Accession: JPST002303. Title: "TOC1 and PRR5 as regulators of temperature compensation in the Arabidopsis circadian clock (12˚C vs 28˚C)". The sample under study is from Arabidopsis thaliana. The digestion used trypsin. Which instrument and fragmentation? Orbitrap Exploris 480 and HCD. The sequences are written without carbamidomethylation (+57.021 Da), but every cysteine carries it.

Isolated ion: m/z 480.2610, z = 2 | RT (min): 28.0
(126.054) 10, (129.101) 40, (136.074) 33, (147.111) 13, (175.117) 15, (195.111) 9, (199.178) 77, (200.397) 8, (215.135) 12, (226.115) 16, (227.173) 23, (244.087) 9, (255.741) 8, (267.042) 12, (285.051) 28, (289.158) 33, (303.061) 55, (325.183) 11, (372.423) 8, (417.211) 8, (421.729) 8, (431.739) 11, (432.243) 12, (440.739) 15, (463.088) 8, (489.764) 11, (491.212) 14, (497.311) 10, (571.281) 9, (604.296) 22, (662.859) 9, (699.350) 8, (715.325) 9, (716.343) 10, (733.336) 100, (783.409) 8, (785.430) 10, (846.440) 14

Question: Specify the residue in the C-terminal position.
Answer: Arginine, symbol R.

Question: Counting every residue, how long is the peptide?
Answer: Length: 8 residues.

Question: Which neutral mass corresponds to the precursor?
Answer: It is 958.507 Da, since (m/z − 1.00728) × 2 gives that value.

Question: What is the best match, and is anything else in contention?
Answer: IIEISDNR
How sure: very strong, 99%
Other candidates: none

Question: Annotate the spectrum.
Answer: 175.117 (y1); 199.178 (a2); 227.173 (b2); 289.158 (y2); 491.212 (y4); 604.296 (y5); 715.325 (y6-H2O); 733.336 (y6)

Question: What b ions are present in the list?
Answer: b2.

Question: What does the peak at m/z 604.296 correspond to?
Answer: The ion observed at m/z 604.296 is y5. It represents the last 5 residues (ISDNR), charge 1+.